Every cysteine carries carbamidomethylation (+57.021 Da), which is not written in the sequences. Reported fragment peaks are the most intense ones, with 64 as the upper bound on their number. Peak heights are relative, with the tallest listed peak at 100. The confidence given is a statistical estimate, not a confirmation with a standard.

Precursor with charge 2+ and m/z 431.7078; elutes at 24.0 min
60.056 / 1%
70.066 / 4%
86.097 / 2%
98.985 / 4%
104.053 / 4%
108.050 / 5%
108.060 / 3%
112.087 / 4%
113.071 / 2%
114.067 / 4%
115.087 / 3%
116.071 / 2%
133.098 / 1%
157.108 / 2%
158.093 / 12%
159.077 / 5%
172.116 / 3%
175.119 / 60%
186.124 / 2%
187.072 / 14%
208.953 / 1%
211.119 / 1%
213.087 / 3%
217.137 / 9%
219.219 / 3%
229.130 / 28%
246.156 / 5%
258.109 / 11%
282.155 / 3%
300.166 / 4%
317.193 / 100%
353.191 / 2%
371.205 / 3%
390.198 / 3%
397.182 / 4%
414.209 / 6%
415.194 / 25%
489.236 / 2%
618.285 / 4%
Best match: MIEENAR [leaning, 80%]; else PFENEAR [doubtful, 15%]
More than one peptide fits the precursor and some of the fragments.
Neutral mass: 861.401 Da
Peak labels for the leading candidate: Imm-L/I (86.097); Imm-M (104.053); Imm-R-NH3 (112.087); y1-H2O+ (157.108); y1-NH3+ (158.093); y1+ (175.119); a2+ (217.137); y2-NH3+ (229.130); y2+ (246.156); y4+ (489.236); y5+ (618.285)

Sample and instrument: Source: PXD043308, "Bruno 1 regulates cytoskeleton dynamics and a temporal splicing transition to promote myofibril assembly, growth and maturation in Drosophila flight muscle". organism=Drosophila melanogaster. Sample conditions: material: flight muscle. The sample was digested using trypsin. The mass spectrometer used was Q Exactive HF, with HCD as the fragmentation method.